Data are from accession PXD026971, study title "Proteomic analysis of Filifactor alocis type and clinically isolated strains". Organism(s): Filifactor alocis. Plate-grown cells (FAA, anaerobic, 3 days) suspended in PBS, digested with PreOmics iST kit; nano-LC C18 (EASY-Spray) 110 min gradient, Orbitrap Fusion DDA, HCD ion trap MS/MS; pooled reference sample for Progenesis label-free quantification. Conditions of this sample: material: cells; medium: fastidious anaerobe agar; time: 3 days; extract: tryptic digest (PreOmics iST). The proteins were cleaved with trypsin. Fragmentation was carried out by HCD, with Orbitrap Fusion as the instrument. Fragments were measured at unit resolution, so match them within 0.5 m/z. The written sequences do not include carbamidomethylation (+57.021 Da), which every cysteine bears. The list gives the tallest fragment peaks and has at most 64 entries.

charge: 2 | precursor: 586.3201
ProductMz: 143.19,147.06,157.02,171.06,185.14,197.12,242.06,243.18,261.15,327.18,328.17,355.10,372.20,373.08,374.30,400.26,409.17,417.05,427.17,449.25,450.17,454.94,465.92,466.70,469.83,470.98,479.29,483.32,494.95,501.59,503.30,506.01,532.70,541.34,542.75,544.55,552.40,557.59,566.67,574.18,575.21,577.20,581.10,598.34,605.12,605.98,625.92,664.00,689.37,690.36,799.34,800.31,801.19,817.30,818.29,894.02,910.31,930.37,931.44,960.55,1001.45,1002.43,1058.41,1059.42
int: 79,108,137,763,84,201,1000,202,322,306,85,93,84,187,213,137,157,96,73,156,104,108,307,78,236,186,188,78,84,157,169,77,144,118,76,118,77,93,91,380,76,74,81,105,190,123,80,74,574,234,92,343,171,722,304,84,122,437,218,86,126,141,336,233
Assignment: LGALQDAEINK
Posterior probability: 0.99
Competing matches: none found
Mods: none
Monoisotopic mass: 1170.6245 Da
Explained intensity: 61%
Bonds covered: 10 of 10
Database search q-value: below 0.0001
From protein: Tyrosine--tRNA ligase (tyrS, D6GTT6)
Residues: 281-291
Peak identities:
143.19  a2
147.06  y1
171.06  b2
242.06  b3
261.15  y2
327.18  a4
355.10  b4
374.30  y3
409.17  y7²⁺
465.92  y8²⁺
483.32  b5
503.30  y4
574.18  y5
575.21  y5+i
577.20  p-H2O²⁺
598.34  b6
689.37  y6
690.36  y6+i
799.34  y7-H2O
817.30  y7
818.29  y7+i
930.37  y8
931.44  y8+i
1001.45  y9
1058.41  y10
1059.42  y10+i